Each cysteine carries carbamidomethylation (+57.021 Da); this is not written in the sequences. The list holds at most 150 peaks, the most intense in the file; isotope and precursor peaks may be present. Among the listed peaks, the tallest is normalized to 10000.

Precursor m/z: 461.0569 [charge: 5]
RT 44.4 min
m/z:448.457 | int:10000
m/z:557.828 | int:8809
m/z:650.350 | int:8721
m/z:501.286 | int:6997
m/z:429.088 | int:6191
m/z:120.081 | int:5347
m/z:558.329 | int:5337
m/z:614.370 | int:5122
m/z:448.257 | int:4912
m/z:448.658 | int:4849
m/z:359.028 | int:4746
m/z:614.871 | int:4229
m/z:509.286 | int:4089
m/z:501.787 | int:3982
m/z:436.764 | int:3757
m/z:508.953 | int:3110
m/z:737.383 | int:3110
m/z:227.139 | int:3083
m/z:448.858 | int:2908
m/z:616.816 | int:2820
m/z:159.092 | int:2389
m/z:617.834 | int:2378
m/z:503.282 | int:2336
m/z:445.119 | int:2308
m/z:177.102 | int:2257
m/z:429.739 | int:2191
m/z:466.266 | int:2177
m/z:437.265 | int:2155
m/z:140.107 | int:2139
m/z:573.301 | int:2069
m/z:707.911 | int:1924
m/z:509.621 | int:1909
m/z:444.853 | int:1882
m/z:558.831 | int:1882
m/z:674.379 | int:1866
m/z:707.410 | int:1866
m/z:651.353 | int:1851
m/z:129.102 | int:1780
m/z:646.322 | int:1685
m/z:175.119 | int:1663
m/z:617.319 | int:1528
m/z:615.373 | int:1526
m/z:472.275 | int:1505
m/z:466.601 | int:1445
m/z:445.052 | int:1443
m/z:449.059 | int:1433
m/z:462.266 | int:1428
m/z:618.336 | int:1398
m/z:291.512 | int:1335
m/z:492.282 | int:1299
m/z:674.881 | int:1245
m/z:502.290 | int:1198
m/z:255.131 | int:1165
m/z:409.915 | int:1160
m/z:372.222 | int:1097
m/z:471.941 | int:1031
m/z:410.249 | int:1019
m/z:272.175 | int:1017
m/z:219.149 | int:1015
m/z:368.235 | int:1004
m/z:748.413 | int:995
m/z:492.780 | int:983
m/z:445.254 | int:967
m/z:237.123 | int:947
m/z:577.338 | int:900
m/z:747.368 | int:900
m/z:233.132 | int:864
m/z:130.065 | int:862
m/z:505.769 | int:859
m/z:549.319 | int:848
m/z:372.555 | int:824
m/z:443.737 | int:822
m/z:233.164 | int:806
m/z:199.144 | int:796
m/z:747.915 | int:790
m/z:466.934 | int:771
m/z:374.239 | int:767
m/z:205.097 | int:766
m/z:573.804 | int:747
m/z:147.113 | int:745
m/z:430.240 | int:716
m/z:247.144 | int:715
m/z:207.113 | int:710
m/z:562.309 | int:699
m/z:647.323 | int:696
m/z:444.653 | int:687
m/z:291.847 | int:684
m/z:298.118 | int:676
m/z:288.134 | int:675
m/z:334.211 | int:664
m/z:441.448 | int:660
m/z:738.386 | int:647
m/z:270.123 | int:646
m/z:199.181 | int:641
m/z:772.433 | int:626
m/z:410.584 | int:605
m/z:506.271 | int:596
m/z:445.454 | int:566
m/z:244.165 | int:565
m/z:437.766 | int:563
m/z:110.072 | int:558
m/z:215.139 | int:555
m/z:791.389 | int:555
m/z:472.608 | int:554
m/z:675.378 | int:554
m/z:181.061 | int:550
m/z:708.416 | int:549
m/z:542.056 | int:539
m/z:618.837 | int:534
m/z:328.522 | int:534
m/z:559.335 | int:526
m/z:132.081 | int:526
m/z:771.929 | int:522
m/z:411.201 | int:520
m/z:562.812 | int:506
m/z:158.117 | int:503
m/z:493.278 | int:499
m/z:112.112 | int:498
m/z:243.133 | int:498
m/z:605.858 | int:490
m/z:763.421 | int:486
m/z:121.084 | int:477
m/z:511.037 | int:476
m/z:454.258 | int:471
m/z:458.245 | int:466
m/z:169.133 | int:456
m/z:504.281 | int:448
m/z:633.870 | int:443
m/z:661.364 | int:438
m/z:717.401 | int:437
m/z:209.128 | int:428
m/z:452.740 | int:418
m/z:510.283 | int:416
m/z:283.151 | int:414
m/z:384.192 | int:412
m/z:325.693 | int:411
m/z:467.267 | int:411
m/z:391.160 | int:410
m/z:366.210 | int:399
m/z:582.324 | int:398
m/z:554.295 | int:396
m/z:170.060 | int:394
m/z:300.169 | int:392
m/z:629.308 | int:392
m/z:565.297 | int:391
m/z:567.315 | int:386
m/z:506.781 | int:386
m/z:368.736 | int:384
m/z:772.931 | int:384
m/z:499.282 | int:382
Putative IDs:
1. M(+15.99)IKEQIEWLIEHKYIRR, 99%
Elemental formula: C105H169N29O27S
Monoisotopic mass: 2300.2463 Da
Mass error: +0.8 ppm
Matched intensity: 45%
Bonds covered: 9 of 16
Protein: Cullin-5 (CUL5, Q93034)
Protein positions: 752-768
Species: Homo sapiens
Measured neutral mass: 2300.248 Da
Peaks accounted for: 448.457 prec-CH4SO^5 13C, 557.828 y8++, 501.286 y7++, 558.329 y8++ 13C, 614.370 y9++, 448.257 prec-CH4SO^5, 448.658 prec-CH4SO^5 13C2, 614.871 y9++ 13C, 501.787 y7++ 13C, 436.764 y6++, 448.858 prec-CH4SO^5 13C3, 159.092 imm. W, 437.265 y6++ 13C, 707.911 y10++ 13C, 558.831 y8++ 13C2, 707.410 y10++, 646.322 b5, 175.119 y1, 615.373 y9++ 13C2, 472.275 y10+++ 13C, 291.512 y6+++, 492.282 y7-H2O++, 502.290 y7++ 13C2, 409.915 y9+++, 372.222 y8+++, 471.941 y10+++, 410.249 y9+++ 13C, 368.235 y5++, 492.780 y7-H2O++ 13C, 233.132 a2, 549.319 y8-NH3++, 372.555 y8+++ 13C, 647.323 b5 13C, 291.847 y6+++ 13C, 772.433 y11++ 13C, 410.584 y9+++ 13C2, 437.766 y6++ 13C2, 110.072 imm. H, 472.608 y10+++ 13C2, 708.416 y10++ 13C2, 559.335 y8++ 13C3, 771.929 y11++, 493.278 LIEH internal, 605.858 y9-NH3++, 763.421 y11-NH3++, 582.324 b5-CH4SO, 368.736 y5++ 13C, 772.931 y11++ 13C2

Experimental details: In terms of species, the sample is from Homo sapiens. Digestion was done with trypsin. Fragmented by HCD.